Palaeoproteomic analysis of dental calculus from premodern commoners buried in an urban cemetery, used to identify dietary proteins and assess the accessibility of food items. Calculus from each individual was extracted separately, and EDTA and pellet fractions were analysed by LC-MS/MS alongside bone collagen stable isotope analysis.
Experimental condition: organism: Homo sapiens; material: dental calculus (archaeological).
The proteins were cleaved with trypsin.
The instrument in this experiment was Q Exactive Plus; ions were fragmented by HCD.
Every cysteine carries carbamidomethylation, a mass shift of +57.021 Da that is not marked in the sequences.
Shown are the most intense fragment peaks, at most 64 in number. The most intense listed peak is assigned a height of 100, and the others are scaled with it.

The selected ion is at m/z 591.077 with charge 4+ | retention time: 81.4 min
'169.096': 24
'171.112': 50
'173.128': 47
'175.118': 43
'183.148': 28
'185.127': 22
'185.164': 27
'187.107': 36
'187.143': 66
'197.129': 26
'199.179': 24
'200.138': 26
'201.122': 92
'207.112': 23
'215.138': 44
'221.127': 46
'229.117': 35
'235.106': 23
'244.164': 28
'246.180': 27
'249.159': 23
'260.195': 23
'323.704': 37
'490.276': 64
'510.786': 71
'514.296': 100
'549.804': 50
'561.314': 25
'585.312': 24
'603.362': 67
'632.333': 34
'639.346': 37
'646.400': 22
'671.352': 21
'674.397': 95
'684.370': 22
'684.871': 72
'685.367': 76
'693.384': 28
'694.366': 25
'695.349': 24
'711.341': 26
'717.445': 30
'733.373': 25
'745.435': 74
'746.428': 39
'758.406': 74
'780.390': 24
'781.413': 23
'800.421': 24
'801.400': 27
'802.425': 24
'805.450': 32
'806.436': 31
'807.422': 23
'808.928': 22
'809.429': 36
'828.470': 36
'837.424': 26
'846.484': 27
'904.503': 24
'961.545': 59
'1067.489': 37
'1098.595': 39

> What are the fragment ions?
- y2, 246.180
- b4, 490.276
- y5, 514.296
- y10 2+, 549.804
- b5, 603.362
- a6, 646.400
- b6, 674.397
- y13 2+, 684.871
- y13 2+ iso1, 685.367
- b7, 745.435
- y14 2+, 758.406
- y15-NH3 2+, 800.421
- y7, 805.450
- y15 2+, 808.928
- y15 2+ iso1, 809.429
- b8-H2O, 828.470
- b8, 846.484
- y9, 961.545
- y10, 1098.595

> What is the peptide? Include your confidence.
1. GRYLLAATFGNVHGVYKPGNVK, probability 99%

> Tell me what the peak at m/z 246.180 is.
That peak, m/z 246.180, is y2: the last 2 residues (VK), charge 1+.

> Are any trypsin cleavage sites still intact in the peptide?
Number missed: 1, directly after R2.

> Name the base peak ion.
The identity of the m/z 514.296 peak is y5: the last 5 residues (PGNVK), charge 1+.

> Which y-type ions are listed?
y2, y5, y7, y9, y10, y13, y14 and y15.